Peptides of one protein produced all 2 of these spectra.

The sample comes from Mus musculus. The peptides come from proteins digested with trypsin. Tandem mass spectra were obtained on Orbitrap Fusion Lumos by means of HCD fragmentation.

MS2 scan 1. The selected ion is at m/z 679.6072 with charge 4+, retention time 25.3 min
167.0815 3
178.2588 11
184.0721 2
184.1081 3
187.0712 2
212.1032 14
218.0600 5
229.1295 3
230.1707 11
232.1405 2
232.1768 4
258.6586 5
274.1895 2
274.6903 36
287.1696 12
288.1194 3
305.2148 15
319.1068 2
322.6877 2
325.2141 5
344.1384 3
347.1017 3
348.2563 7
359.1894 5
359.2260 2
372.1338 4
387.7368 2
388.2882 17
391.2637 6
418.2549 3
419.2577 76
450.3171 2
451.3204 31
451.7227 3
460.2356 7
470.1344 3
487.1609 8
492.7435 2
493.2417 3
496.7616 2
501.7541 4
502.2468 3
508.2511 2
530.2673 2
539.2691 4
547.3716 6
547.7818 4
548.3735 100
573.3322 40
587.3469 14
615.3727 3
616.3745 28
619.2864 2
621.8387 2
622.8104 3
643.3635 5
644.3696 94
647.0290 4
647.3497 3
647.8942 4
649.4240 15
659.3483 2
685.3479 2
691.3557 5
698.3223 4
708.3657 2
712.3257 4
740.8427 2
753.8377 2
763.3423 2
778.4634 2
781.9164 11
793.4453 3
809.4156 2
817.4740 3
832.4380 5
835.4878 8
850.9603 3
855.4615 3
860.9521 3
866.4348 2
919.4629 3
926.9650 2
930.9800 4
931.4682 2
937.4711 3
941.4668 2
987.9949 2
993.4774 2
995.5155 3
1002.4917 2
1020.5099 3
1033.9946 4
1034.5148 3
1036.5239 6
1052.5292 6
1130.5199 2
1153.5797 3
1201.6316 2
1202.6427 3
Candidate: (tmtpro)-NPGAPNC(cam)DK(tmtpro)TGC(cam)GETPK(tmtpro)
Est. probability: 99%
Identified fragments:
548.37  y2
644.37  b4
419.26  b1
573.33  b3
274.69  y2 2+
451.32  y1
616.37  a4
305.21  cleaved tag
649.42  y3
212.10  PN internal
781.92  b9 2+
835.49  y5
487.16  PNC(cam)D internal
1036.52  y13 2+
391.26  a1
1052.53  y7
832.44  b10 2+
218.06  GC(cam) internal
325.21  y3 2+
691.36  y13 3+
1033.99  b14 2+
930.98  y11 2+
372.13  PNC(cam) internal
919.46  PNC(cam)DK(tmtpro) internal
995.52  y6
793.45  y9 2+
817.47  y5-H2O
1153.58  y8
347.10  C(cam)GE internal
288.12  GET internal
855.46  b6
860.95  b11 2+
1020.51  PNC(cam)DK(tmtpro)T internal
850.96  y10 2+
184.11  PN-CO internal
1130.52  b8
708.37  C(cam)DK(tmtpro) internal
187.07  GE internal
319.11  TGC(cam) internal
987.99  y12 2+
809.42  C(cam)DK(tmtpro)T internal
778.46  y4

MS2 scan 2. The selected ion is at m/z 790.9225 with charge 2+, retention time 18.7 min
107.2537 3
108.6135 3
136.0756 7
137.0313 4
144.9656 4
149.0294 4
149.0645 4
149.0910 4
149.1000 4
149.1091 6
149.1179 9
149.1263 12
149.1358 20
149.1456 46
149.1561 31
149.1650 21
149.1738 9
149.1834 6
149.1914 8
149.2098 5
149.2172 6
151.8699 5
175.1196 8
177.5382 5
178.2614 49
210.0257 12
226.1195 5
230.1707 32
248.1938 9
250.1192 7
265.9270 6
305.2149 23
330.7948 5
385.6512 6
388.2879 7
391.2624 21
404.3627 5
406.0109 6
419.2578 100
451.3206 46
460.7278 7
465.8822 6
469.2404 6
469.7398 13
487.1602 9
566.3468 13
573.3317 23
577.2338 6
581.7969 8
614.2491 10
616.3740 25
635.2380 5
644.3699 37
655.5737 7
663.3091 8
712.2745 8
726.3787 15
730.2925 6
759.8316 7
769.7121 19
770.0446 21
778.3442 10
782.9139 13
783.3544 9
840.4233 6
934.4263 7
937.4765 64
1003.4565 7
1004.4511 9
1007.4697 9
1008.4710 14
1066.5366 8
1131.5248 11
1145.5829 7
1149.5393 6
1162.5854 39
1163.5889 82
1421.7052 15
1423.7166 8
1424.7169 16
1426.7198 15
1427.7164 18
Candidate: (tmtpro)-NPGAPNC(cam)DK(tmtpro)
Est. probability: 99%
Identified fragments:
419.26  b1
937.48  y5
451.32  y1
1162.59  y8
644.37  b4
616.37  a4
305.21  cleaved tag
573.33  b3
391.26  a1
726.38  y3
566.35  y2
487.16  PNC(cam)D internal
581.80  y8 2+
460.73  y5-NH3 2+
840.42  y4
469.24  y5 2+
226.12  PGA internal

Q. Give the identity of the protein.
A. Sarcalumenin (Srl, Q7TQ48).

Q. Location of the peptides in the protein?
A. NPGAPNCDK (450-458), NPGAPNCDKTGCGETPK (450-466).

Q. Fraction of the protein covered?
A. 4% coverage, from 17 of 472 residues.